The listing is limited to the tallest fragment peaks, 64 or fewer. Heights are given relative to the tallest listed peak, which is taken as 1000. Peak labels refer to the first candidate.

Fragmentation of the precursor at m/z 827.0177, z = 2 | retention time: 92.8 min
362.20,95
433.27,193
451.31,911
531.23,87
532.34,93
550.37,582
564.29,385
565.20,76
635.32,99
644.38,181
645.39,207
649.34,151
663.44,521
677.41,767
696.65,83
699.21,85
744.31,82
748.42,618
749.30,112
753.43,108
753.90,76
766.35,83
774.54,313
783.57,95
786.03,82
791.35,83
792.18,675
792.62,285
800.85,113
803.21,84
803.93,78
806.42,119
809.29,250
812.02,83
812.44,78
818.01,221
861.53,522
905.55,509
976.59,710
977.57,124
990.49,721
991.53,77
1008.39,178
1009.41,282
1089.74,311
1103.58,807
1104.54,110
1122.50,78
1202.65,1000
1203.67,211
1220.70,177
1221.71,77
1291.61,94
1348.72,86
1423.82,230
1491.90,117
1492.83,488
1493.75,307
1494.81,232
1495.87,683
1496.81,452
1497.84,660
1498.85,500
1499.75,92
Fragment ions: 451.31 is y1 +K(tmtpro), 550.37 is y2 +V, 663.44 is y3 +L, 792.62 is y4 +E, 905.55 is y5 +I, 976.59 is y6 +A, 1089.74 is y7 +I, 1220.70 is y8 +M, 362.20 is b1 +(tmtpro)-G, 433.27 is b2 +A, 564.29 is b3 +M, 677.41 is b4 +I, 748.42 is b5 +A, 861.53 is b6 +I, 990.49 is b7 +E, 1103.58 is b8 +L, 1202.65 is b9 +V, 532.34 is y2-18, 645.39 is y3-18, 649.34 is a4, 818.01 is precursor-18^2+, 565.20 is b3 iso1, 749.30 is b5 iso1, 977.57 is y6 iso1, 991.53 is b7 iso1, 1104.54 is b8 iso1, 1221.71 is y8 iso1
Candidates, best first: {"(tmtpro)-GAMIAIELVK(tmtpro)": "99%"}
Modifications: a TMTpro tag on the N-terminus and a TMTpro tag on K10; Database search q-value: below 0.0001

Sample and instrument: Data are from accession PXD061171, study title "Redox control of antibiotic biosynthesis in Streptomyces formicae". The analysed material came from Streptomyces formicae. Proteins were digested with trypsin. Instrument: Orbitrap Eclipse; fragmentation: CID. Expect fragment mass errors of up to 0.5 m/z.